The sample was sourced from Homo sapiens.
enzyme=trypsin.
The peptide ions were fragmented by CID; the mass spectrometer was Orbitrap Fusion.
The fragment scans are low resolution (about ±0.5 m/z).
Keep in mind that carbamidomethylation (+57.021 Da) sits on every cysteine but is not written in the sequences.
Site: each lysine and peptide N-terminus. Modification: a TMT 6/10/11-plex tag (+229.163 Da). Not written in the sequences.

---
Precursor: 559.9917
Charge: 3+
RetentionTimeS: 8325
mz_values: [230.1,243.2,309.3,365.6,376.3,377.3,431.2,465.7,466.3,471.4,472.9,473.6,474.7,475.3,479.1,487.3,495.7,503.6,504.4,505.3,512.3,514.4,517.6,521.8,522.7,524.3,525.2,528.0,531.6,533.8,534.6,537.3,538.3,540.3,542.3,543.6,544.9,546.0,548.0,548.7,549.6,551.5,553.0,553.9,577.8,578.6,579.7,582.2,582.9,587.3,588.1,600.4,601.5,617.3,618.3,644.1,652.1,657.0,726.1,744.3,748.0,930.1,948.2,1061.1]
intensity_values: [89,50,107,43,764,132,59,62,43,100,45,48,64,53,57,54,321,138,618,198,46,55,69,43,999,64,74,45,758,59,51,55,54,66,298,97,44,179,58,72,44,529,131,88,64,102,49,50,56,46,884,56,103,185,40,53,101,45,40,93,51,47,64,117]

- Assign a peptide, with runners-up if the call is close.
  IGSNMESLLQK
Reliability: secure
Lower-ranked matches: none found

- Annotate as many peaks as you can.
  y3²⁺ at 309.3; y1 at 376.3; y1 iso1 at 377.3; b6²⁺ at 431.2; b7²⁺ at 474.7; y2 at 504.4; y2 iso1 at 505.3; b8²⁺ at 531.6; b9²⁺ at 588.1; y3-NH3 at 600.4; b4 at 601.5; y3 at 617.3; y3 iso1 at 618.3; b10²⁺ at 652.1

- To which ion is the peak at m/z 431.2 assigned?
  m/z: 431.2 | Ion: b6²⁺ | Description: the first 6 residues (IGSNME), charge 2+